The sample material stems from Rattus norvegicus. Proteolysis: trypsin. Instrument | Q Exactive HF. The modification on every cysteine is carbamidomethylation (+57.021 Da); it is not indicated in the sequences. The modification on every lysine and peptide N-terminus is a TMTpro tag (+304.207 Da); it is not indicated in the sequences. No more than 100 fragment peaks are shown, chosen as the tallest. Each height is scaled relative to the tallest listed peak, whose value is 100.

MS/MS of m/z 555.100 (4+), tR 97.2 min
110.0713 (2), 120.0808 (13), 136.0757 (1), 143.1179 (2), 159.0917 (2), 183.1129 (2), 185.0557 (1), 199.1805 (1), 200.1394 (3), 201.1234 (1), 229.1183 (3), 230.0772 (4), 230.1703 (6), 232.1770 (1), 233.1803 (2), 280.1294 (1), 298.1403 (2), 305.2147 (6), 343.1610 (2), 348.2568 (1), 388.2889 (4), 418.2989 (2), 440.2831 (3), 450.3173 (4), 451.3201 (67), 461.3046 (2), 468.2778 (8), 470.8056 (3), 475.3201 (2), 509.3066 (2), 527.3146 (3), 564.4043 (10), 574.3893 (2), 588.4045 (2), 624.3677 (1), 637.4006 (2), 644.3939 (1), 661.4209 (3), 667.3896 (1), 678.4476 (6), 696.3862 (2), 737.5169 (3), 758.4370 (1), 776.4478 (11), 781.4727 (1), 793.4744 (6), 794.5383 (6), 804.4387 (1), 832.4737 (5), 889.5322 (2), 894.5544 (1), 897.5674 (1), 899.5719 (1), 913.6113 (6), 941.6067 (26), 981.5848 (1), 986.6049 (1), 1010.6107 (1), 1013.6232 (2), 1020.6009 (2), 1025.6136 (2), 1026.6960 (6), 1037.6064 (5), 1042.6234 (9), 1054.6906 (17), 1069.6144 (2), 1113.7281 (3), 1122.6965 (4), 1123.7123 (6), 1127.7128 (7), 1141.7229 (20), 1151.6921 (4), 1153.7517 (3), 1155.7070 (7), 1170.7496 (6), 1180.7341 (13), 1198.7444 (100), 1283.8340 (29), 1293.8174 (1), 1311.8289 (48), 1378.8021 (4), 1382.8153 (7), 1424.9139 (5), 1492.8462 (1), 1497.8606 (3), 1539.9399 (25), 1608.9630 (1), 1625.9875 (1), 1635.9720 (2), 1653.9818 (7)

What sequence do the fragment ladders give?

For the precursor at m/z 555.100 in charge state 4+, the neutral mass is 2216.371 Da.

y series, read from the C-terminus, beginning at water plus a proton (19.018):
y1 451.3201: +432.3023 = K(+304.21)
y2 564.4043: +113.0842 = L/I
y3 678.4476: +114.0433 = N
y4 793.4744: +115.0268 = D
MH+ exceeds the last y ion by 1423.90, corresponding to an unassigned stretch

Reading the b ions from the N-terminus, with a proton (1.007) as the start:
b1 737.5169: +736.5096 = K(+304.21) with the terminal +304.21
b2 794.5383: +57.0214 = G
b3 941.6067: +147.0684 = F
b4 1054.6906: +113.0839 = L/I
b5 1141.7229: +87.0323 = S
b6 1198.7444: +57.0215 = G
b7 1311.8289: +113.0845 = L/I
b8 1424.9139: +113.0850 = L/I
b9 1539.9399: +115.0260 = D
b10 1653.9818: +114.0419 = N
Step from the last b ion to MH+ less water: 545.39 = maybe K(+304.21) + L/I; order not shown

The matched peptide is KGFLSGLLDNIK, calculated mass 2216.371 Da. The mass differences alone cannot distinguish L from I.

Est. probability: 0.99
Peak assignments: 120.0808 -> imm. F | 183.1129 -> int LS-H2O | 201.1234 -> int LS | 229.1183 -> int LD | 230.0772 -> int DN | 305.2147 -> tag ion | 343.1610 -> int LDN | 451.3201 -> y1 | 564.4043 -> y2 | 661.4209 -> y3-NH3 | 678.4476 -> y3 | 737.5169 -> b1 | 776.4478 -> y4-NH3 | 793.4744 -> y4 | 794.5383 -> b2 | 889.5322 -> y5-NH3 | 913.6113 -> a3 | 941.6067 -> b3 | 1026.6960 -> a4 | 1054.6906 -> b4 | 1113.7281 -> a5 | 1123.7123 -> b5-H2O | 1141.7229 -> b5 | 1170.7496 -> a6 | 1180.7341 -> b6-H2O | 1198.7444 -> b6 | 1283.8340 -> a7 | 1293.8174 -> b7-H2O | 1311.8289 -> b7 | 1424.9139 -> b8 | 1539.9399 -> b9 | 1625.9875 -> a10 | 1635.9720 -> b10-H2O | 1653.9818 -> b10